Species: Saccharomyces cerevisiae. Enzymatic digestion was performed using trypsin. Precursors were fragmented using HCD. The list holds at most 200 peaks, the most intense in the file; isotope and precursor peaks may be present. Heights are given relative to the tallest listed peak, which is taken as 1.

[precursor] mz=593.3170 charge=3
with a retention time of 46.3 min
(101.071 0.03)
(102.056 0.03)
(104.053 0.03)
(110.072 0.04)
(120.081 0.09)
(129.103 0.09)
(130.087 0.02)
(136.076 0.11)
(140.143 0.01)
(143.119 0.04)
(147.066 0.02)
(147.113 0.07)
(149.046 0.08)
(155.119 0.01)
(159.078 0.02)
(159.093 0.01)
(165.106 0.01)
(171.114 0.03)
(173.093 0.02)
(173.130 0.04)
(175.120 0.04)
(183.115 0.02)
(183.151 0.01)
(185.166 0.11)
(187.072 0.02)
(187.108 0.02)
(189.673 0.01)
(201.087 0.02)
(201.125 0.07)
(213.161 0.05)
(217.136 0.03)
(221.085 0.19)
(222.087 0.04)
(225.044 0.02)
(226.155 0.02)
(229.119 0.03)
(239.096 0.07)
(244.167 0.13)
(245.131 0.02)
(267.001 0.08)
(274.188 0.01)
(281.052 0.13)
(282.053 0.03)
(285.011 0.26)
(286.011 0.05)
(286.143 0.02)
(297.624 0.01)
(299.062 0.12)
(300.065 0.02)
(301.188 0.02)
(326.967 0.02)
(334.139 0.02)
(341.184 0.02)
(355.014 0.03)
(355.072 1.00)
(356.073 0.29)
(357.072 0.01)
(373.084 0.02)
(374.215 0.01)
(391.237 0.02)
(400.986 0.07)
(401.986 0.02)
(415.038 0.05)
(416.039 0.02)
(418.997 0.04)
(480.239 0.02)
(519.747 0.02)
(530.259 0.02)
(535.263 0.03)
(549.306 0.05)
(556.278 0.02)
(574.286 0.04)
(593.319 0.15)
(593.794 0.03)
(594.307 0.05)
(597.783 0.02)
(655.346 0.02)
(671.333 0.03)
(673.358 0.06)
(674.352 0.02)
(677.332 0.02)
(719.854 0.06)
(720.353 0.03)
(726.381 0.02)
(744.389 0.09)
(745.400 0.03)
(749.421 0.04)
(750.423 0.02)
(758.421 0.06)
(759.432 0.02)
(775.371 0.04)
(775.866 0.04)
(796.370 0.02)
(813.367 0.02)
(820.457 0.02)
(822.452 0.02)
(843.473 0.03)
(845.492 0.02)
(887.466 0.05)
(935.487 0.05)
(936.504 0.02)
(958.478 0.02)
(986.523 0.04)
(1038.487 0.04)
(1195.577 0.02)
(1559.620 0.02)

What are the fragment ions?
- y1 +K, 147.113
- y2 +P, 244.167
- y3 +F, 391.237
- y5 +SA, 549.306
- y7 +SI, 749.421
- y8 +A, 820.457
- y9 +D, 935.487
- b6, 574.286
- b7 +V, 673.358
- b8 +A, 744.389
- b9 +V, 843.473
- b10 +D, 958.478
- y1-18, 129.103
- y1-17, 130.087
- y2-18, 226.155
- y3-17, 374.215
- b2-17, 183.115
- b6-18, 556.278
- b7-18, 655.346
- b8-18, 726.381
- precursor^3+, 593.319
- imm. F, 120.081
- y7 iso1, 750.423

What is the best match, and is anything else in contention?
KADATSVAVDASISAFPK
P(correct): 0.99

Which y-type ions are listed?
y1, y2, y3, y5, y7, y8 and y9.

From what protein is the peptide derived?
Altered inheritance of mitochondria protein 46, mitochondrial (AIM46, P38885), residues 69 to 86.